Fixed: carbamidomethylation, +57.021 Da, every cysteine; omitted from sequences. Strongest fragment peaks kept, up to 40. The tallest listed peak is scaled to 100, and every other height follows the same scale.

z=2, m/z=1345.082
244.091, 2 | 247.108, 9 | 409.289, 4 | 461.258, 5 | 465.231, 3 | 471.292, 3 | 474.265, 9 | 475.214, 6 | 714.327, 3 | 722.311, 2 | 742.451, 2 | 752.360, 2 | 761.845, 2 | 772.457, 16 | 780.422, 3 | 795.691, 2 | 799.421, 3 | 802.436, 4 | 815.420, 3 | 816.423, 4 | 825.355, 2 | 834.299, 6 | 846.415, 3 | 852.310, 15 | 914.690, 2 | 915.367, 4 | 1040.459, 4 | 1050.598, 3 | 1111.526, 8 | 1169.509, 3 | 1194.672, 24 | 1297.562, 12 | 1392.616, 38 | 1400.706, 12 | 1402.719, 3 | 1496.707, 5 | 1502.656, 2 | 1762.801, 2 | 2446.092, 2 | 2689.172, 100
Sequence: NEPEAQEEIEQPQDETTESQTEK
Confidence: 60%
Next best: none
Precursor neutral mass: 2688.149 Da
Explained peaks: [(1392.616, "y12"), (825.355, "y14^2"), (1762.801, "y15"), (2446.092, "y21"), (244.091, "b2"), (1040.459, "b9"), (1169.509, "b10"), (1297.562, "b11"), (1502.656, "y13-H2O"), (2689.172, "parent")]

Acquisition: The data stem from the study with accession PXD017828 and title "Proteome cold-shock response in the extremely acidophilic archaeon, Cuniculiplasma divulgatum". Sampled organism(s): Cuniculiplasma divulgatum. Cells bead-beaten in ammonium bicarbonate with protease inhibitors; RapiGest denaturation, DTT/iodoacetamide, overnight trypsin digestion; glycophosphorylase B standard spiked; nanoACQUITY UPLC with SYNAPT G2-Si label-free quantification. Sample conditions: strain: S5 (JCM 30642T); material: cells; medium: modified DSMZ medium 88. enzyme=trypsin.